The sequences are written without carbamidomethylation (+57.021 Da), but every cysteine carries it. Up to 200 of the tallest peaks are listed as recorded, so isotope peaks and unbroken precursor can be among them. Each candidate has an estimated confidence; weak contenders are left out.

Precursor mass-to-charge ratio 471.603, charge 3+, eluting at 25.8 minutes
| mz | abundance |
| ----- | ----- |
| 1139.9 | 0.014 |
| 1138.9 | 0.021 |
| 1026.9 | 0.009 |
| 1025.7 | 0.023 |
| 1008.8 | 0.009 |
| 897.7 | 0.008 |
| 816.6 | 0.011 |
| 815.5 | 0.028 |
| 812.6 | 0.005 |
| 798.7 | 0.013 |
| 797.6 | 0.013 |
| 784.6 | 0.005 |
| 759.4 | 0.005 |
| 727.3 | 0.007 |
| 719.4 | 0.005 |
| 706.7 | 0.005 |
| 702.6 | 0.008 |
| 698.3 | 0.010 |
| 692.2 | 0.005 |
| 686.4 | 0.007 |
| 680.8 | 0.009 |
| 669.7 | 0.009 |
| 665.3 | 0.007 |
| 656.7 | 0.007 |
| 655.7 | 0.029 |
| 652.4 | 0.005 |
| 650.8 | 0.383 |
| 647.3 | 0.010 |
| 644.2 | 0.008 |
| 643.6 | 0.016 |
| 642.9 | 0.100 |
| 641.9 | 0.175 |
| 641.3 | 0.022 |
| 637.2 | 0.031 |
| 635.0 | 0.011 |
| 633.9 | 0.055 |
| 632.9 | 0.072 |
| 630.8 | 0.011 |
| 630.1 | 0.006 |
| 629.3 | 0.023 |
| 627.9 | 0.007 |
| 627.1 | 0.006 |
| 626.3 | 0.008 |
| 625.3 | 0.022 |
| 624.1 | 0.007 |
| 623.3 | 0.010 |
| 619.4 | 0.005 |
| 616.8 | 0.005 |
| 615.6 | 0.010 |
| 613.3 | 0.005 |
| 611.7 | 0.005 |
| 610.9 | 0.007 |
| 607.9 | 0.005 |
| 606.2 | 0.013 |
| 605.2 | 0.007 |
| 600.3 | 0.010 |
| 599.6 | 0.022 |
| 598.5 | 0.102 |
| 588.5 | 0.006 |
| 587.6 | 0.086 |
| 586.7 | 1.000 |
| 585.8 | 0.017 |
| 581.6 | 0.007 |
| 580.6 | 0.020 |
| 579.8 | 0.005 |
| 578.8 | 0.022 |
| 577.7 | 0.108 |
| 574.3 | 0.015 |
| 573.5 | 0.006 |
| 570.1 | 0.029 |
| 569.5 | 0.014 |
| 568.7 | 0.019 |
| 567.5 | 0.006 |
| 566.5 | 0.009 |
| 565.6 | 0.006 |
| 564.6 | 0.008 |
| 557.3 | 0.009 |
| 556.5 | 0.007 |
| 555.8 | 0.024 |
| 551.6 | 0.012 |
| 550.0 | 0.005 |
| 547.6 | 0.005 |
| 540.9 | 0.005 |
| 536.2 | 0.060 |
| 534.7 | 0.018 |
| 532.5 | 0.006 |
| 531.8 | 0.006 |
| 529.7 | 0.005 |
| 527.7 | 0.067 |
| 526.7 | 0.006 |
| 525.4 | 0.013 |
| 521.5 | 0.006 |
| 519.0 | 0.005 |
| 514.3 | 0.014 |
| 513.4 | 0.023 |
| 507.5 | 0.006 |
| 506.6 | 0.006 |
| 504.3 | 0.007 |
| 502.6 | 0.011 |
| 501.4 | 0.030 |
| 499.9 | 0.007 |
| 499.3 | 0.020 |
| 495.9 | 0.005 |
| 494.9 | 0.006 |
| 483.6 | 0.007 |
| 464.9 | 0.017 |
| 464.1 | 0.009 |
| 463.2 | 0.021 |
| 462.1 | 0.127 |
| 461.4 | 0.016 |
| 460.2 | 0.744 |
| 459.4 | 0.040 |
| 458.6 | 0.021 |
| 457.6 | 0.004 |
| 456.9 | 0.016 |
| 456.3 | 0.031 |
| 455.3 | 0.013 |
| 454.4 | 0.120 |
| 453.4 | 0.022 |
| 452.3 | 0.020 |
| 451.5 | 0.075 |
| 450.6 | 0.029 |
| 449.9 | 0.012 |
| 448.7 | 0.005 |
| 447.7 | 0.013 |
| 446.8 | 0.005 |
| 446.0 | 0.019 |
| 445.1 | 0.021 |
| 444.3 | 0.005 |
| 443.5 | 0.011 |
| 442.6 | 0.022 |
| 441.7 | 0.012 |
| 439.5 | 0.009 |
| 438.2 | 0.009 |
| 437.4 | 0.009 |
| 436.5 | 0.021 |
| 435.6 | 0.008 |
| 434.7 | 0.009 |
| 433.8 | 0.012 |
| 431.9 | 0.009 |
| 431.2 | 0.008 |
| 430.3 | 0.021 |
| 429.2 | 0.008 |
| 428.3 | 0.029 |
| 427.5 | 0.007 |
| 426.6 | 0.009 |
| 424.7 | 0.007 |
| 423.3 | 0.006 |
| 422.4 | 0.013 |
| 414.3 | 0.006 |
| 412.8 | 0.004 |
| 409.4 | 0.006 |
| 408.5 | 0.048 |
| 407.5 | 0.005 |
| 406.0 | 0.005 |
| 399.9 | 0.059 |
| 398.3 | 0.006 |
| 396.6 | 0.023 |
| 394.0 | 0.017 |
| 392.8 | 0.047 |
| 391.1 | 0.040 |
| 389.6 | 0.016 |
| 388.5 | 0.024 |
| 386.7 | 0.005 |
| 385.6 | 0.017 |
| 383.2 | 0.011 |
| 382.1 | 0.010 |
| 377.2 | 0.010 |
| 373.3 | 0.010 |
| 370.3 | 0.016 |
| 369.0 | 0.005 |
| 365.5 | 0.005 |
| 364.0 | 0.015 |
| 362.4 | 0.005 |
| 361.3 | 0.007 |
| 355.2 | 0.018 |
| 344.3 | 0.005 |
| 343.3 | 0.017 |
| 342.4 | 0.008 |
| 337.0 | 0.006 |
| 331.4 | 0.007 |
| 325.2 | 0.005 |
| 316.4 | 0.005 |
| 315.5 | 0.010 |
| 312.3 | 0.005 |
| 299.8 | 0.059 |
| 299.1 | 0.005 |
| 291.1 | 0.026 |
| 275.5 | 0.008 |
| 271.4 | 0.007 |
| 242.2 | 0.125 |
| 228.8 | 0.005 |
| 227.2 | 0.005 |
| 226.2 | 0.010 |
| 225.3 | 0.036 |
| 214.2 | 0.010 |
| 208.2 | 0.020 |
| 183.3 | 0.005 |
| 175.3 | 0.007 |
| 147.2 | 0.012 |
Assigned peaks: no assignments
Match: none found
Precursor neutral mass: 1411.787 Da

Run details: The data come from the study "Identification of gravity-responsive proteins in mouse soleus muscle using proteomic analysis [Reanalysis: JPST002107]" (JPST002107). Source species: Mus musculus. Enzyme: trypsin. Acquisition details: instrument LTQ Orbitrap Elite, fragmentation CID. MS2 resolution: low (0.5 m/z tolerance).